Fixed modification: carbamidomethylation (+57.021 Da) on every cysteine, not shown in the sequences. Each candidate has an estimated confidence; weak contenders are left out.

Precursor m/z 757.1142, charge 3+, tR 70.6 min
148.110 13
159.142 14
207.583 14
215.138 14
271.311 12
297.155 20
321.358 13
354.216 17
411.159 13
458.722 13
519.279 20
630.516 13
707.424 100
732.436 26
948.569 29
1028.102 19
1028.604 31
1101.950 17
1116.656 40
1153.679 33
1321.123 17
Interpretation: ITYVVRPGPGLPAGALPLAGPPR
Estimated probability: 60%
Precursor neutral mass: 2268.321 Da
Annotated peaks:
707.42	y7
1116.66	y12
1153.68	b11
1028.60	y21^2+i
948.57	y10
297.16	internal PAGA
1028.10	y21^2
354.22	y7^2
215.14	b2

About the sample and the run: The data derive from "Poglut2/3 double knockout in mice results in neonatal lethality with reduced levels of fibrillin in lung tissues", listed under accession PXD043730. Material from Mus musculus was analysed. enzyme=trypsin. MS/MS on Q Exactive, fragmentation by HCD.